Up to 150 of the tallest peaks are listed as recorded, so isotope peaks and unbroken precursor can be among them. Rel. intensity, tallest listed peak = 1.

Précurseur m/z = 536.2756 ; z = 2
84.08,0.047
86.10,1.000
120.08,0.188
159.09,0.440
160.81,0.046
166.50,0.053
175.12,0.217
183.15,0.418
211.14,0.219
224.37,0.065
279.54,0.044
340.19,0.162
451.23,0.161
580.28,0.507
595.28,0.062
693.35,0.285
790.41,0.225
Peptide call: (-17.03)-QGIPLEFER
Confidence in the match: very high
Formula: C49H74N12O15; Precursor mass error: -2.8 ppm; Explained intensity: 82%; Bonds covered: 5 of 8; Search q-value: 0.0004; Protein match: 26S proteasome regulatory subunit RPN1 (SMACR_04798, A0A8S9A7L0); Position in protein: 306-314; Measured neutral mass: 1070.537 Da
Fragment ions: imm. L/I = 86.10, imm. F = 120.08, y1+ = 175.12, int(IP-CO) = 183.15, int(IP) = 211.14, int(PLE) = 340.19, y3+ = 451.23, y4+ = 580.28, y5+ = 693.35, y6+ = 790.41

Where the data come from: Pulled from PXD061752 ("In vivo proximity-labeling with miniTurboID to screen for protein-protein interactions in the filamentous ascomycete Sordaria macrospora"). Organism of origin: Sordaria macrospora. Recorded for this sample: material: mycelium, biotin affinity-enriched proteins; medium: Biomalt maize medium. Proteins were digested with trypsin. Acquisition was done on Q Exactive HF. These are deconvoluted peaks, so an ion of higher charge, the precursor included, can appear at its 1+ m/z.